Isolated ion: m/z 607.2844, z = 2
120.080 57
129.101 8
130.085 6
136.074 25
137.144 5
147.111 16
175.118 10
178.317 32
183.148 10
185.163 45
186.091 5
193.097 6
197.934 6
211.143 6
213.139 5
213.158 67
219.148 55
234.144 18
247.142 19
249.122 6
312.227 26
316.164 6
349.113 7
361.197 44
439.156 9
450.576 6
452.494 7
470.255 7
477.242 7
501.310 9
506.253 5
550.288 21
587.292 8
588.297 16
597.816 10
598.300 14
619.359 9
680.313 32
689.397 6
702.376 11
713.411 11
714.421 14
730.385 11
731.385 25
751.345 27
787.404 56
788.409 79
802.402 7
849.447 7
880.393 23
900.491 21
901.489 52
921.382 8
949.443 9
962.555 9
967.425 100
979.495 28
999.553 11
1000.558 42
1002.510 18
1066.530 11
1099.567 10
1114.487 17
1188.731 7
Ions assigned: 120.080 imm. F; 175.118 y1; 219.148 a2; 247.142 b2; 316.164 b3-H2O; 361.197 y2; 680.313 y5; 751.345 y6; 880.393 y7; 967.425 y8; 1114.487 y9
Best candidate: VFSEAGFDWR
Match confidence: very high, 99%
Molecular formula: C57H76N14O16
Error: -1.7 ppm
Backbone bonds with an ion: 7 of 9
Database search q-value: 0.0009

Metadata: Organisms in this study: Yarrowia lipolytica and Rhodotorula toruloides. The sample: strain: IFO0880; material: cells; method: label-free data-dependent acquisition, Orbitrap Fusion Lumos. For digestion, trypsin was used. The fragmentation method was HCD.